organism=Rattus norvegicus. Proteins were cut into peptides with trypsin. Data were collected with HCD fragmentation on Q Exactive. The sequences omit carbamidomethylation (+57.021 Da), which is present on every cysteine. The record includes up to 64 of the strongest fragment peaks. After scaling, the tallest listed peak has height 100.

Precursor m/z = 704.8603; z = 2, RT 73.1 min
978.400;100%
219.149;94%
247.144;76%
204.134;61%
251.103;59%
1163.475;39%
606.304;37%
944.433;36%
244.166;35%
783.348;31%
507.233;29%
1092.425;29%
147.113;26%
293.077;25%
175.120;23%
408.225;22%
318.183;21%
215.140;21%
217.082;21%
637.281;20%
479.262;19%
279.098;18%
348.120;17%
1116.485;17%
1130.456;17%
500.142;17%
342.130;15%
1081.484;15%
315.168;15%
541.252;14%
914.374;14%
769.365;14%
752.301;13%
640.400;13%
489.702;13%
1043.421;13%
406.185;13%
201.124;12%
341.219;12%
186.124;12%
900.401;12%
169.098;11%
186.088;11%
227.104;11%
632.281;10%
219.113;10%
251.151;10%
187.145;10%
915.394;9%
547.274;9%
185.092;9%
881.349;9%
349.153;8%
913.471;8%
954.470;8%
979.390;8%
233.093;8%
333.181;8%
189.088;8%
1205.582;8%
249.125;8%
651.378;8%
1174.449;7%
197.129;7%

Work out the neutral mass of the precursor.
Multiplying (m/z − 1.00728) by 2 gives a neutral mass of 1407.706 Da.

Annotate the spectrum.
y1+	147.11
y2+	204.13
y3+	333.18
y8+	944.43
y9+	1081.48
y9++	541.25
b2+	215.14
b8+	913.47
b10+	1205.58
y2-H2O+	186.12
y3-H2O+	315.17
b2-H2O+	197.13
a2+	187.15

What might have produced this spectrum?
LTIHGDLYYEGK
Confidence: confident
Probable second peptide in the scan: DYSEM(+15.99)YVTCAR (2+, m/z 705.79): y1+ 175.12, b2+ 279.10, y3+ 406.19, y4+ 507.23, y5+ 606.30, y6+ 769.37